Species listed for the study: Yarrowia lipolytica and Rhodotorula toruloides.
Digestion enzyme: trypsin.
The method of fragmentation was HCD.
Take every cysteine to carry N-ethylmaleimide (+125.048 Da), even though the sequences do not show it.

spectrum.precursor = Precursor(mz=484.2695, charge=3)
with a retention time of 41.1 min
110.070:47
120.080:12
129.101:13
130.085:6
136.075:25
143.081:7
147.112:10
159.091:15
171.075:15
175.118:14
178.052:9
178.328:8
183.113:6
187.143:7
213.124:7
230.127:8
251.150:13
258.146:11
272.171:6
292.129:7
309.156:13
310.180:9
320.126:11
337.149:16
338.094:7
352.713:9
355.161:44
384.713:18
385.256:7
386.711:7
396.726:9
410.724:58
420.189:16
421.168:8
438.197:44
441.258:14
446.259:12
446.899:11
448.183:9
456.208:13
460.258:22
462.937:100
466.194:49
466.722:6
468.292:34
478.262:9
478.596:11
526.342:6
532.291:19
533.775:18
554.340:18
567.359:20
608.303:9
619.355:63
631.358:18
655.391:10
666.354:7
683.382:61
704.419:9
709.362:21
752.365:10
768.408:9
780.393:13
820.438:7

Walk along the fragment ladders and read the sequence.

The precursor sits at m/z 484.2695 with charge 3+, so the neutral mass is 1449.787 Da.

y ladder (C-terminus first), start = water + proton (19.018):
y1 175.118: +156.100 = R
y2 272.171: +97.053 = P
y3 385.256: +113.085 = L/I
y4 532.291: +147.035 = M(+15.99)
y5 631.358: +99.067 = V
Step from the final y ion to the whole peptide (MH+): 819.44 = an unassigned stretch

b fragments, read from the N-terminus, starting with one proton (1.007):
b(n) 441.258: +440.251 = an unassigned stretch
b(n) 554.340: +113.082 = L/I
b(n) 683.382: +129.042 = E
b(n) 820.438: +137.056 = H

Reading, N- to C-terminus: (440.251 Da)LEHVM(+15.99)LPR (unresolved stretches are given as masses). L is written for L/I.

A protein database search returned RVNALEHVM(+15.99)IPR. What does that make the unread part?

Gap 440.251 -> RVNA (440.250)
The peptide's calculated mass is 1449.787 Da.

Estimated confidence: near certain
Peak labels: 110.070 (imm. H); 120.080 (b2-NH3^2+); 175.118 (y1); 272.171 (y2); 352.713 (y6-CH4SO^2+); 384.713 (y6^2+); 385.256 (y3); 410.724 (b7^2+); 441.258 (b4); 460.258 (b8^2+); 462.937 (precursor-CH4SO^3+); 468.292 (y4-CH4SO); 478.262 (precursor-H2O^3+); 478.596 (precursor-NH3^3+); 526.342 (a5); 532.291 (y4); 533.775 (b9^2+); 554.340 (b5); 567.359 (y5-CH4SO); 631.358 (y5); 655.391 (a6); 666.354 (b6-NH3); 683.382 (b6); 704.419 (y6-CH4SO); 820.438 (b7)